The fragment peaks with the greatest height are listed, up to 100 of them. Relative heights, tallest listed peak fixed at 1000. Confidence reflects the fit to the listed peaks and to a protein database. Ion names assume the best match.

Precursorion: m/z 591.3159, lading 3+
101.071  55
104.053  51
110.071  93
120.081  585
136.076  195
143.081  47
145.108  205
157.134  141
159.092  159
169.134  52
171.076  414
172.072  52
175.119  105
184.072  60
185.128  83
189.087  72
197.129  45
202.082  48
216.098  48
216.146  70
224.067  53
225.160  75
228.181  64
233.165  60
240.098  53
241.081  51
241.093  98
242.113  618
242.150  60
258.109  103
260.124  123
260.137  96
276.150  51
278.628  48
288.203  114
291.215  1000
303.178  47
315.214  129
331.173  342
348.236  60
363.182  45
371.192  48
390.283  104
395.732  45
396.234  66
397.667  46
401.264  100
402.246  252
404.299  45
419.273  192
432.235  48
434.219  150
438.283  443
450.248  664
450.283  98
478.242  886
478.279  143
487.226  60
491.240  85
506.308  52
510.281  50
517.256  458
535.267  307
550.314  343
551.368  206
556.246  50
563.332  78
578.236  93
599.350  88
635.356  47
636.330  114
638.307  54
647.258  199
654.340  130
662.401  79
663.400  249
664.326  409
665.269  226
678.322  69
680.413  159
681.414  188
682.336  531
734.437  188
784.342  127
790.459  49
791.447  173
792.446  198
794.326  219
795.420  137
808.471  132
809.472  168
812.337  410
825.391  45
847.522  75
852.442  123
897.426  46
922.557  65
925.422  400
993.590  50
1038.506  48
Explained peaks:
101.071 imm(Q)
104.053 imm(M)
120.081 imm(F)
145.108 tag ion
291.215 y1
401.264 y2-18
402.246 y2-17
419.273 y2
550.314 y3
578.236 b4
647.258 b5-18
663.400 y4
665.269 b5
734.437 y5
784.342 a6
794.326 b6-18
812.337 b6
847.522 y6
897.426 a7
925.422 b7
1038.506 b8
Sequence: (itraq4)-ESGC(cam)SFLLALMQK(itraq4)
Confidence: confident, 99%
PTMs: an iTRAQ 4-plex tag on the N-terminus, carbamidomethylation on C4 and an iTRAQ 4-plex tag on K13
Formula: C72[13C]6H130N18[15N]2O22S2
Error: +0.4 ppm
Intensity explained: 31%
Backbone bonds with an ion: 9 of 12
From protein: Calpain-1 catalytic subunit (Capn1, O35350)
Residues: 414-426
Species: Mus musculus

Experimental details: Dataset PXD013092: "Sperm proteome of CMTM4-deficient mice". Organism(s): Mus musculus. The sample: material: sperm; itraq mix: Cmtm4 knockout and wild type. Digestion: trypsin. Instrument: Q Exactive.